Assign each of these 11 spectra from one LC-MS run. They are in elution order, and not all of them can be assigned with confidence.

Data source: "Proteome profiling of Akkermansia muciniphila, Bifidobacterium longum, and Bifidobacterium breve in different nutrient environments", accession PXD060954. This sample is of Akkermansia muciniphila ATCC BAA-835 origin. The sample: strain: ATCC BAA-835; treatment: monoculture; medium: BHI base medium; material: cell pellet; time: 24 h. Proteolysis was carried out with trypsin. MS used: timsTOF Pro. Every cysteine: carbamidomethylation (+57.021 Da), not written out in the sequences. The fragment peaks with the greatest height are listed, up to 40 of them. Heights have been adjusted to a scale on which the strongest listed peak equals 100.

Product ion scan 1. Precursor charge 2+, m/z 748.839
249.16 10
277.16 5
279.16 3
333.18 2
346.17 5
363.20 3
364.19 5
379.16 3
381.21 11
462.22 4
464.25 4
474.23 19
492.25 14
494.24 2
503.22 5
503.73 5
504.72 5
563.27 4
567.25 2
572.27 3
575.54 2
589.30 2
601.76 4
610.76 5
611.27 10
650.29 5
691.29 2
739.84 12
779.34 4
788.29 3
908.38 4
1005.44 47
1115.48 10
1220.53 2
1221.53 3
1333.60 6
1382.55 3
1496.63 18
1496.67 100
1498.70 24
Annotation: y3 +DAK = 333.18; y4 +E = 462.22; y5 +T = 563.27; y6 +S = 650.29; y7 +E = 779.34; y8 +E = 908.38; y9 +P = 1005.44; y9++ = 503.22; y10++ +Q = 567.25; y11 +S = 1220.53; y11++ = 610.76; y12 +L = 1333.60; b2 +YL = 277.16; b3 +S = 364.19; b4 +Q = 492.25; b5 +P = 589.30; y10-H2O = 1115.48; y11-H2O++ = 601.76; b3-H2O = 346.17; b4-H2O = 474.23; b5-NH3 = 572.27; a2 = 249.16; a4 = 464.25; p-H2O++ = 739.84; p = 1496.67; y9++ isotope = 503.73; y11 isotope = 1221.53
Top candidate: YLSQPEESTEDAK 99%
Formula: C63H97N15O27
Order not fixed by the main ion series: D11-K13

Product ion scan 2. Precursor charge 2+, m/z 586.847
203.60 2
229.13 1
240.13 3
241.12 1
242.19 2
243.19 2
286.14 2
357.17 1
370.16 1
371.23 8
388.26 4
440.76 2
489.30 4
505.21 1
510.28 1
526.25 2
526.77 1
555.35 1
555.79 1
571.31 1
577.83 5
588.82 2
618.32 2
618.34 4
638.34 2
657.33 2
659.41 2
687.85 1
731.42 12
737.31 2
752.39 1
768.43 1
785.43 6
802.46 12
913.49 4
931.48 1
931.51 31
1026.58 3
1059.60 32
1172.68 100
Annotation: y3 +LQK = 388.26; y4 +T = 489.30; y5 +E = 618.34; y6 +L = 731.42; y7 +A = 802.46; y8 +E = 931.51; y9 +K = 1059.60; b2 +LK = 242.19; b3 +E = 371.23; b5 +AL = 555.35; b7 +ET = 785.43; b9 +LQ = 1026.58; y8-H2O = 913.49; b7-NH3 = 768.43; b8-H2O++ = 440.76; p-H2O++ = 577.83; p = 1172.68
Top candidate: LKEALETLQK 99%
Formula: C52H93N13O17
Order not fixed by the main ion series: L8-Q9

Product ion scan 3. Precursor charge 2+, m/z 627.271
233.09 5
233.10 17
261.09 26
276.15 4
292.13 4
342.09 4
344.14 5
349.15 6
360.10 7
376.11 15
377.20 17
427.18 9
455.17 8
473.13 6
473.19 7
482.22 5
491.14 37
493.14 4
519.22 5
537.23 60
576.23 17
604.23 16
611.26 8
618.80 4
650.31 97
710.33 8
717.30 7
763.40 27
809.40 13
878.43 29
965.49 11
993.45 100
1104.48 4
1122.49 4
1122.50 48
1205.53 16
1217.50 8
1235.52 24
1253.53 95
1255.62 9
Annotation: y2 +EK = 276.15; y3 +T = 377.20; y4 +C = 537.23; y5 +I = 650.31; y6 +I = 763.40; y7 +D = 878.43; y8 +D = 993.45; y9 +E = 1122.50; b2 +ME = 261.09; b3 +D = 376.11; b4 +D = 491.14; b5 +I = 604.23; b6 +I = 717.30; y4-H2O = 519.22; y9-H2O = 1104.48; b4-H2O = 473.13; a2 = 233.10; a5 = 576.23; p = 1253.53; int EDD-H2O = 342.09; int DDI = 344.14; int EDD = 360.10; int EDDI = 473.19
Top candidate: MEDDIICTEK 99%
Formula: C50H84N12O21S2
Order not fixed by the main ion series: E9-K10

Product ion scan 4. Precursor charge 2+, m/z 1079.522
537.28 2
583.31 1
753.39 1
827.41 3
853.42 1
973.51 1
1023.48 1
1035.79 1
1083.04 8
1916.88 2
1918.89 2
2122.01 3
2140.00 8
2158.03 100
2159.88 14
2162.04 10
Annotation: y4 = 537.28; y20 = 1916.88; b7 = 583.31; b11 = 973.51; b9-H2O = 753.39; p = 2158.03
Top candidate: LQGLGGGSTTTSTGNSTTTFNR 60%

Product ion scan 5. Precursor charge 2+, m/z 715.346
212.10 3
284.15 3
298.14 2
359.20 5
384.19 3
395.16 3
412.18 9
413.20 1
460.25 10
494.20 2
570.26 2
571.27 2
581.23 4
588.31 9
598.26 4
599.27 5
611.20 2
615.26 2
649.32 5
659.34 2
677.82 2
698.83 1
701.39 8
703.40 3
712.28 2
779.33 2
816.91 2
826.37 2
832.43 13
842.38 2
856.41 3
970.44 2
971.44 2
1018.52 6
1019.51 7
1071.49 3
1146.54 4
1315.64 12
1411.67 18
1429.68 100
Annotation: y3 +PSR = 359.20; y4 +T = 460.25; y5 +Q = 588.31; y6 +L = 701.39; y7 +M = 832.43; y11 = 1315.64; b2 +NP = 212.10; b4 +AE = 412.18; b5 +W = 598.26; b7 +ML = 842.38; b8 +Q = 970.44; b9 +T = 1071.49; y11-H2O++ = 649.32; b4-NH3 = 395.16; b5-NH3 = 581.23; b6-NH3 = 712.28; a4 = 384.19; p = 1429.68; int PAEWM = 615.26; b8 isotope = 971.44
Top candidate: NPAEWMLQTPSR 99%
Formula: C62H96N18O19S
Order not fixed by the main ion series: A3-E4, P10-R12

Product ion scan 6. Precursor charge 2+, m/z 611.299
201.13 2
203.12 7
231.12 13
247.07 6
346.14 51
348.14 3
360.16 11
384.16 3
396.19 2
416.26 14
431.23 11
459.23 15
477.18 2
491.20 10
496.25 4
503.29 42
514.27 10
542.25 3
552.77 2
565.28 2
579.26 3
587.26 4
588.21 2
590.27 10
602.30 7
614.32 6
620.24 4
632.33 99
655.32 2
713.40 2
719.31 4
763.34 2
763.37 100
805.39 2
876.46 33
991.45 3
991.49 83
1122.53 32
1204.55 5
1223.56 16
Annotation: y4 = 416.26; y5 +S = 503.29; y6 +E = 632.33; y7 +M = 763.37; y8 +L = 876.46; y9 +D = 991.49; y9++ = 496.25; y10 +M = 1122.53; b2 +VM = 231.12; b3 +D = 346.14; b4 +L = 459.23; b5 +M = 590.27; b6 +E = 719.31; y6-H2O = 614.32; y10-H2O++ = 552.77; a2 = 203.12; a4 = 431.23; p-H2O++ = 602.30; int MD = 247.07; int MDL = 360.16; int MDLM = 491.20
Top candidate: VMDLMESGALR 99%
Formula: C50H88N14O17S2
Order not fixed by the main ion series: G8-R11

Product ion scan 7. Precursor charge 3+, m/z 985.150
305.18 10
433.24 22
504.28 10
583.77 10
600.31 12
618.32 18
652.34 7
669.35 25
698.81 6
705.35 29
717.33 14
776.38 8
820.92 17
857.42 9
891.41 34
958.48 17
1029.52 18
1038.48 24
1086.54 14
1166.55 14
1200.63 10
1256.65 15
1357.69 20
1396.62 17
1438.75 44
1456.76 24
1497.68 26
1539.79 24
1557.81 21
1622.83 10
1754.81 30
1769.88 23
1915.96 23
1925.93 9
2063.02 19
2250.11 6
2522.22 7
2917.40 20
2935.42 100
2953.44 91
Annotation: y3 +TGK = 305.18; y4 +Q = 433.24; y5 +A = 504.28; y6 +N = 618.32; y7 +S = 705.35; y8 +A = 776.38; y9 +D = 891.41; y10 +F = 1038.48; y11 +Q = 1166.55; y11++ = 583.77; y13 +TE = 1396.62; y13++ = 698.81; y14 +T = 1497.68; y17 +GTV = 1754.81; b7 = 669.35; b9 +TS = 857.42; b10 +T = 958.48; b11 +A = 1029.52; b12 +G = 1086.54; b14 +IG = 1256.65; b15 +T = 1357.69; b16 +V = 1456.76; b17 +T = 1557.81; b20 +TEQ = 1915.96; b21 +F = 2063.02; y6-H2O = 600.31; b7-NH3 = 652.34; b16-H2O = 1438.75; b17-H2O = 1539.79; b19-H2O = 1769.88; p = 2953.44
Top candidate: VALNGDVTSTAGIGTVTTEQFDASNAQTGK 99%
Formula: C123H201N35O49
Order not fixed by the main ion series: V1-V7, T8-S9, T18-E19, T28-K30

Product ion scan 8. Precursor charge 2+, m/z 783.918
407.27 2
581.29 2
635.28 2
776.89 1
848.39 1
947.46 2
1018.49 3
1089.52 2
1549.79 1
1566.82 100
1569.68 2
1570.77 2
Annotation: y3 +FLK = 407.27; b5 = 635.28; b7 +VN = 848.39; b8 +V = 947.46; b9 +A = 1018.49; b10 +A = 1089.52; p = 1566.82
Top candidate: RAYEDVNVAAAFLK 90%
Formula: C71H111N19O21
Order not fixed by the main ion series: R1-D5, V6-N7, F12-K14

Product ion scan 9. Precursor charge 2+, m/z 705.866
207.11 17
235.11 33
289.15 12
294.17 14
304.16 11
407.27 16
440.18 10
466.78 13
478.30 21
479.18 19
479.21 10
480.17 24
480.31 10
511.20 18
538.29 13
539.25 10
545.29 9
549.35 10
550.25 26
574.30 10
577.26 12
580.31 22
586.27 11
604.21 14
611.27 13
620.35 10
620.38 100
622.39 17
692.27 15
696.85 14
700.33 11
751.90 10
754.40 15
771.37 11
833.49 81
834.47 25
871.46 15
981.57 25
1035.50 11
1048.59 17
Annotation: y3 +FLK = 407.27; y4 +A = 478.30; y6 +AA = 620.38; y8 +NV = 833.49; y9++ +V = 466.78; b2 +AY = 235.11; b4 +ED = 479.18; a2 = 207.11
Top candidate: AYEDVNVAAAFLK 99%
Formula: C65H99N15O20
Order not fixed by the main ion series: A1-Y2, E3-D4, N6-V7, F11-K13

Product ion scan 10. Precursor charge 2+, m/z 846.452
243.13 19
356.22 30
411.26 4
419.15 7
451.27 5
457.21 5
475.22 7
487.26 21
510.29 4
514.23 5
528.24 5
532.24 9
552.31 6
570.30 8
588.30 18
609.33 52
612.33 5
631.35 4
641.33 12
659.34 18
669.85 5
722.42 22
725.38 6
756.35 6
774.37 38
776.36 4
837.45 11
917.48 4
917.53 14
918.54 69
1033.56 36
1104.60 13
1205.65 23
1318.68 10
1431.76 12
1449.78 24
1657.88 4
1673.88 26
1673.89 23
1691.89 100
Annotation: y3 +YIR = 451.27; y4 +T = 552.31; y5 +G = 609.33; y6 +I = 722.42; y8 +PV = 918.54; y9 +D = 1033.56; y10 +A = 1104.60; y11 +T = 1205.65; y13 +LM = 1449.78; b2 +LE = 243.13; b3 +L = 356.22; b4 +M = 487.26; b5 +T = 588.30; b6 +A = 659.34; b7 +D = 774.37; y12-H2O = 1318.68; y13-H2O = 1431.76; b5-H2O = 570.30; b6-H2O = 641.33; b7-H2O = 756.35; a6 = 631.35; p-H2O++ = 837.45; p = 1691.89; int MTAD = 419.15; int ELMT = 475.22
Top candidate: LELMTADPVIGTYIR 99%
Formula: C76H126N18O23S
Order not fixed by the main ion series: L1-E2, P8-V9, Y13-R15

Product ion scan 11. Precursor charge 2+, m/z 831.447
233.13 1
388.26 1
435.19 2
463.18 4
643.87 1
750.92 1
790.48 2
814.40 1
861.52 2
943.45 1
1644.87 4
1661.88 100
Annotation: y4 = 388.26; y8 = 790.48; y9 +A = 861.52; y13++ = 643.87; b4 = 463.18; b9 = 943.45; a2 = 233.13; a4 = 435.19; p = 1661.88
Top candidate: YPDSPLQAAALFLAGK 90%
Formula: C78H120N18O22
Order not fixed by the main ion series: Y1-D3, P5-Q7, A10-F12, L13-K16